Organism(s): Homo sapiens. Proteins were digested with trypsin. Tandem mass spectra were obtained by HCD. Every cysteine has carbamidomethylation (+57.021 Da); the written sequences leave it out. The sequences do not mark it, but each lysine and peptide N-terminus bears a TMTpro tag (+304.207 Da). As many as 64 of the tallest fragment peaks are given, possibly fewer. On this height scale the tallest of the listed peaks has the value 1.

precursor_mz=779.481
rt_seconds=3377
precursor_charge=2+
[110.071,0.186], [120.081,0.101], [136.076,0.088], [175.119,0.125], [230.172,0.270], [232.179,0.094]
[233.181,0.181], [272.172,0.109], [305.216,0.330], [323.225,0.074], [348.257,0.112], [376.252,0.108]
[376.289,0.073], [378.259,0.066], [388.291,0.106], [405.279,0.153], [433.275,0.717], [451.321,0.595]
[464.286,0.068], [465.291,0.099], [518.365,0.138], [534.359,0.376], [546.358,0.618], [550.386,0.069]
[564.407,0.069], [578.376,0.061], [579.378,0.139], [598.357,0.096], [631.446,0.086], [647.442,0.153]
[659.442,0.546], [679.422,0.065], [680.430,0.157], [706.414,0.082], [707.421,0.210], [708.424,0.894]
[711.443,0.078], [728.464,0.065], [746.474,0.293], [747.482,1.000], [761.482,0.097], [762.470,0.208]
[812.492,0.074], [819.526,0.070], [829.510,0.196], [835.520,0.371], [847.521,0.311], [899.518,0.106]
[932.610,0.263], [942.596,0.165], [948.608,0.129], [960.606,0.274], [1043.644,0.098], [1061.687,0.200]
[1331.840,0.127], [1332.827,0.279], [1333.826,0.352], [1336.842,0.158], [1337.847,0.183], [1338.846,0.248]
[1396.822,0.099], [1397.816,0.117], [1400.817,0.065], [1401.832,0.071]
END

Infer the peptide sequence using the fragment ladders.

The precursor, m/z 779.481 with charge state 2+, has neutral mass 1556.947 Da.

y series | from C-terminus | start H2O + H+ (19.018):
y1 451.321: +432.303 = K(+304.21)
y2 598.357: +147.036 = M(+15.99)
y3 711.443: +113.086 = L/I
y4 812.492: +101.049 = T
y5 899.518: +87.026 = S
From the end of the y ladder to the whole peptide (MH+): 658.44 = a stretch of undetermined residues

From the N-terminus, the b series, with one proton (1.007) as its origin:
b1 433.275: +432.268 = Q with the terminal +304.21
b2 546.358: +113.083 = L/I
b3 659.442: +113.084 = L/I
b4 746.474: +87.032 = S
b5 847.521: +101.047 = T
b6 960.606: +113.085 = L/I
Subtract the last b ion from the whole peptide (MH+, less water): 579.34 = a gap (could be K(+304.21) + M(+15.99), in either order)

The peptide in the match is QLLSTIM[Oxidation]K, at 1556.946 Da by calculation. These steps cannot tell L from I.

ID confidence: 99%
Peak labels:
m/z 451.321: y1
m/z 598.357: y2
m/z 711.443: y3
m/z 812.492: y4
m/z 899.518: y5
m/z 433.275: b1
m/z 546.358: b2
m/z 659.442: b3
m/z 746.474: b4
m/z 847.521: b5
m/z 960.606: b6
m/z 534.359: y2-CH4SO
m/z 647.442: y3-CH4SO
m/z 835.520: y5-CH4SO
m/z 948.608: y6-CH4SO
m/z 1061.687: y7-CH4SO
m/z 728.464: b4-H2O
m/z 829.510: b5-H2O
m/z 942.596: b6-H2O
m/z 1043.644: b7-CH4SO
m/z 405.279: a1
m/z 518.365: a2
m/z 631.446: a3
m/z 819.526: a5
m/z 932.610: a6
m/z 747.482: prec-CH4SO^2
m/z 305.216: intact tag